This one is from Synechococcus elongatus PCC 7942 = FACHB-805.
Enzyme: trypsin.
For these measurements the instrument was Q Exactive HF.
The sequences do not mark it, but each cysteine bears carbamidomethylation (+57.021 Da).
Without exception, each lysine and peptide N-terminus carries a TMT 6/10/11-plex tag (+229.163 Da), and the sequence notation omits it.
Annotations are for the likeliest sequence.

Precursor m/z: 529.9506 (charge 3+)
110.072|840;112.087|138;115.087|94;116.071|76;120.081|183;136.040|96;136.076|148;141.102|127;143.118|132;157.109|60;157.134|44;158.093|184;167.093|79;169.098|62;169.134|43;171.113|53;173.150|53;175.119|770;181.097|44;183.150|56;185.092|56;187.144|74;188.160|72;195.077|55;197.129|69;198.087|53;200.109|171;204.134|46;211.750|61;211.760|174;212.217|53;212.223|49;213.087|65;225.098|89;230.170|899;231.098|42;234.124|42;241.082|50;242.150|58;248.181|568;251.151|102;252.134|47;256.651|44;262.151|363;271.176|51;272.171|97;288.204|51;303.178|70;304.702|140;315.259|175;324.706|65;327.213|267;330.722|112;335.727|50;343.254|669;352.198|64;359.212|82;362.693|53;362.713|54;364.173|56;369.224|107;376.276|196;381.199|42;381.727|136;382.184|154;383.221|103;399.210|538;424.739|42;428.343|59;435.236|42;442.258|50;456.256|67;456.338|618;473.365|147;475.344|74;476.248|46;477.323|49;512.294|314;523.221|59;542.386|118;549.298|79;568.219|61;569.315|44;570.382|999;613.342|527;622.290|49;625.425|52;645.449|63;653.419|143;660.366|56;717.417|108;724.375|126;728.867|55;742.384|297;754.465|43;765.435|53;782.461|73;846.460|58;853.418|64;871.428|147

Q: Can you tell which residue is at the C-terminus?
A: R (arginine).

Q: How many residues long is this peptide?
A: Its length is 11 residues.

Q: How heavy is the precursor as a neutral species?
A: Multiplying (m/z − 1.00728) by 3 gives a neutral mass of 1586.830 Da.

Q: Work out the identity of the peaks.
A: 175.119 y1 +R | 262.151 y2 +S | 399.210 y3 +H | 200.109 y3^2 | 512.294 y4 +L | 256.651 y4^2 | 613.342 y5 +T | 742.384 y6 +E | 871.428 y7 +E | 343.254 b1 +L | 456.338 b2 +L | 570.382 b3 +N | 717.417 b4 +M[Oxidation] | 846.460 b5 +E | 157.109 y1-H2O | 158.093 y1-NH3 | 381.199 y3-H2O | 382.184 y3-NH3 | 724.375 y6-H2O | 362.693 y6-H2O^2 | 853.418 y7-H2O | 653.419 b4-CH4SO | 782.461 b5-CH4SO | 315.259 a1 | 428.343 a2 | 542.386 a3 | 213.087 internal ET-H2O | 225.098 internal HS | 231.098 internal ET | 251.151 internal LH | 352.198 internal TLH | 110.072 imm H | 112.087 imm R-NH3 | 230.170 cleaved tag

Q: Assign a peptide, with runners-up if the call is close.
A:
1. LLNM[Oxidation]EETLHSR	0.99

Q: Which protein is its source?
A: ATPase (Synpcc7942_0260, Q31RM7), residues 501 to 511 (shared; other genes: 1).

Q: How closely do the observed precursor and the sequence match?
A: The deviation from the calculated m/z of 529.9503 is +0.7 ppm.